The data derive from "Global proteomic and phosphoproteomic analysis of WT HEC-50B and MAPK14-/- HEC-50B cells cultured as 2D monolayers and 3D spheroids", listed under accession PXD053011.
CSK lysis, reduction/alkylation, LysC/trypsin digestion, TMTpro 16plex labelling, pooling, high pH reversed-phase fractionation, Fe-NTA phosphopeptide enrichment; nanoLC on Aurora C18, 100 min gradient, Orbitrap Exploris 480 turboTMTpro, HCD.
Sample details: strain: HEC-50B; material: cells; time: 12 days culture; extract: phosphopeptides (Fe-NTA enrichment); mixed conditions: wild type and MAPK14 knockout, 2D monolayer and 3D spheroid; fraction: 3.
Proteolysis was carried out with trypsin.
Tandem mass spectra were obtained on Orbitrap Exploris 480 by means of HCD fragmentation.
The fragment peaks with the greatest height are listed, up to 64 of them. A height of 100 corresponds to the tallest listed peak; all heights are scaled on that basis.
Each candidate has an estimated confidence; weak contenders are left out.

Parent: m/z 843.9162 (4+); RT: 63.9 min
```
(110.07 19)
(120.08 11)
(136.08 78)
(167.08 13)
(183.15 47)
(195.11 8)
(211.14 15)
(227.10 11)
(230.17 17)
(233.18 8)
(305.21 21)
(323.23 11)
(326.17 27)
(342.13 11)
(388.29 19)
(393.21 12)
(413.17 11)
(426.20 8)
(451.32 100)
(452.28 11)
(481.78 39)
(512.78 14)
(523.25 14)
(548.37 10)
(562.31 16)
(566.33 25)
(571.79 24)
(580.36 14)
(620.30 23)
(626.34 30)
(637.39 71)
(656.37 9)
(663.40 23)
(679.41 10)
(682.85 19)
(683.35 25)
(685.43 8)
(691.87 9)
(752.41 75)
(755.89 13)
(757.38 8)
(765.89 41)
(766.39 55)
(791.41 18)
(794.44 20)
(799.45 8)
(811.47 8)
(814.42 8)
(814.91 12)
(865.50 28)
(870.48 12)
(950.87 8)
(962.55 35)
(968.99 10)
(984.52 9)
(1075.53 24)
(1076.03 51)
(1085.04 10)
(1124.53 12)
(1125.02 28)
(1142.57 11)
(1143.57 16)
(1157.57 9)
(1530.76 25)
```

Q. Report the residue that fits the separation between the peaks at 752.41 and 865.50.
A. Taking the difference yields 113.09, in agreement with leucine or isoleucine (L/I), residue mass 113.08.

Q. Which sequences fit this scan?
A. (+304.21)-FNIDGNNERPS(+79.97)PPPNVDYPLDGEK(+304.21)
How sure: very strong, 99%
Alternatives: none found

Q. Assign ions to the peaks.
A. 120.08 is F immonium, 136.08 is Y immonium, 183.15 is int. PL-CO, 195.11 is int. PP, 211.14 is int. PL, 305.21 is intact tag, 326.17 is int. PLD, 426.20 is int. PNVD, 451.32 is y1, 452.28 is b1, 481.78 is y6 2+, 523.25 is int. PPNVD, 566.33 is b2, 580.36 is y2, 620.30 is int. PPPNVD, 637.39 is y3, 679.41 is b3, 682.85 is b9 2+, 683.35 is b9 2+ 13C, 752.41 is y4, 765.89 is b11-H3PO4 2+, 766.39 is b11-H3PO4 2+ 13C, 794.44 is b4, 814.42 is b12-H3PO4 2+, 814.91 is b12-H3PO4 2+ 13C, 865.50 is y5, 962.55 is y6, 1075.53 is b17-H3PO4 2+, 1076.03 is b17-H3PO4 2+ 13C, 1124.53 is b17 2+, 1125.02 is b17 2+ 13C, 1530.76 is b11-H3PO4

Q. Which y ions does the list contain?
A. y1, y2, y3, y4, y5 and y6.